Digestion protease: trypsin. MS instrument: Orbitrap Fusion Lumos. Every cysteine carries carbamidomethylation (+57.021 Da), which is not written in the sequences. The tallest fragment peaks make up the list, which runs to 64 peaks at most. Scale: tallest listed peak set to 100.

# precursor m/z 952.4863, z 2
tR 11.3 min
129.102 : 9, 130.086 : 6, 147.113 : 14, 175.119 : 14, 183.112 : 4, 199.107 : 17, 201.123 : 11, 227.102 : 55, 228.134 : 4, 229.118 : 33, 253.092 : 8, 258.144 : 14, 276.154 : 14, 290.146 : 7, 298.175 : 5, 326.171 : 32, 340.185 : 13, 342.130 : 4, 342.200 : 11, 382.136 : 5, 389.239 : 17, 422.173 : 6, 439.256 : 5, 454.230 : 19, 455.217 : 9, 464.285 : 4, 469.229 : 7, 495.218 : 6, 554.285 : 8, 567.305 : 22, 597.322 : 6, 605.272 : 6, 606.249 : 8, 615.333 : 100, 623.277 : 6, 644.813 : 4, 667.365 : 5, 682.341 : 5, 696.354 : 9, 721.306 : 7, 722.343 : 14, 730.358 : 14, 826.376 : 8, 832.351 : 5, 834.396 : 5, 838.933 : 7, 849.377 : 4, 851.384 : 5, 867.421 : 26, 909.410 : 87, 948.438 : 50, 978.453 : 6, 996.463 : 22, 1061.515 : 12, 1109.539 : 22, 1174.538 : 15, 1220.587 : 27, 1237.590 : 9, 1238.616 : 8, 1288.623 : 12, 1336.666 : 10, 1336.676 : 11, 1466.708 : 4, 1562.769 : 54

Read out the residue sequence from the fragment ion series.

Charge 2+ and m/z 952.4863 put the neutral mass of the precursor at 1902.958 Da.

Stepping through the y ions from the C-terminus, beginning from water plus a proton (19.018):
y1 147.113: +128.095 = K
y2 276.154: +129.041 = E
y3 389.239: +113.085 = L/I
y5 615.333: +226.094 = a gap (could be E + P, in either order)
y6 730.358: +115.025 = D
y7 867.421: +137.063 = H
y8 996.463: +129.042 = E
y9 1109.539: +113.076 = L/I
y10 1237.590: +128.051 = Q
y11 1336.676: +99.086 = V
y13 1562.769: +226.093 = a gap (could be E + P, in either order)
Remaining mass between the last y ion and MH+: 341.20 = residues not identified by this step

The b series goes from the N-terminus, and its starting value is a proton (1.007):
b2 229.118: +228.111 = a gap (could be D + L/I, or E + V, or M + P, in either order)
b3 342.200: +113.082 = L/I
b4 439.256: +97.056 = P
b6 667.365: +228.109 = a gap (could be D + L/I, or E + V, or M + P, in either order)

Between the cleavages of b 439.256 and y 1336.676, by the precursor mass: 129.04 = E

Partial sequence: [gap 228.111]LPEVQLEHD[gap 226.094]LEK. Any L could be I.

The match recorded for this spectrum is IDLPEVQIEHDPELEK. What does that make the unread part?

ID accounts for the 228.111 gap (calc. 228.111).
PE accounts for the 226.094 gap (calc. 226.095).
The whole peptide comes to 1902.957 Da, against 1902.958 measured.

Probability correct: 0.99
Fragment ions: y1 = 147.113; y2 = 276.154; y3 = 389.239; y5 = 615.333; y6 = 730.358; y7 = 867.421; y8 = 996.463; y9 = 1109.539; y10 = 1237.590; y11 = 1336.676; y13 = 1562.769; b2 = 229.118; b3 = 342.200; b4 = 439.256; b6 = 667.365; y1-H2O = 129.102; y1-NH3 = 130.086; y2-H2O = 258.144; y5-H2O = 597.322; y8-H2O = 978.453; y10-NH3 = 1220.587; a2 = 201.123; int PE-CO = 199.107; int PE = 227.102; int VQ = 228.134; int HD = 253.092; int DLP = 326.171; int LPE = 340.185; int DPE = 342.130; int EHD = 382.136; int PEVQ = 454.230; int PELE = 469.229; int IEHD = 495.218; int PEVQIE = 696.354